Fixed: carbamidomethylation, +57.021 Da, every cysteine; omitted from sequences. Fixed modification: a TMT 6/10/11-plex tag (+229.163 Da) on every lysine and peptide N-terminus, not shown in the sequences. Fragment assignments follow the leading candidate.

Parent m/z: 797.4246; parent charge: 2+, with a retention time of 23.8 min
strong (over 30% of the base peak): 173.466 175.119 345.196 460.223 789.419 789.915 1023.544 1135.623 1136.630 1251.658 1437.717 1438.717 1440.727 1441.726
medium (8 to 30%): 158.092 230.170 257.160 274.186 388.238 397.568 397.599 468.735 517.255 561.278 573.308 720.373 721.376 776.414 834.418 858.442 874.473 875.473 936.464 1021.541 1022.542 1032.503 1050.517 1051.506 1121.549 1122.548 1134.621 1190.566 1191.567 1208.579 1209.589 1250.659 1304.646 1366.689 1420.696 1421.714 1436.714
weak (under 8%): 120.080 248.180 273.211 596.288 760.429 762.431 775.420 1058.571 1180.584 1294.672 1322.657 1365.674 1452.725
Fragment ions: [(175.119, "y1"), (274.186, "y2"), (760.429, "y7"), (874.473, "y8"), (1021.541, "y9"), (1134.621, "y10"), (345.196, "b1"), (460.223, "b2"), (573.308, "b3"), (720.373, "b4"), (834.418, "b5"), (158.092, "y1-NH3"), (257.160, "y2-NH3"), (120.080, "imm F"), (230.170, "cleaved tag")]
Matches:
  DDLFNTNASIVR - 99%
PTMs: only the fixed ones
Formula: C66[13C]4H113N18[15N]O23
Explained intensity: 24%
Backbone bonds with an ion: 7 of 11
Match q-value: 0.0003
Taxon: Chaetomium thermophilum

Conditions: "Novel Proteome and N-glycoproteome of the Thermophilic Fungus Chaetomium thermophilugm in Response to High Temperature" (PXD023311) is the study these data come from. The sample analysed here came from Thermochaetoides thermophila. The sample: strain: CGMCC 3.17990; material: mycelium; medium: CCM medium; time: 3 days growth; temperature: 30, 50 and 55 °C mixed in one TMT set; fraction: 18. Proteins were digested with trypsin. Instrument: Q Exactive Plus; fragmentation: HCD.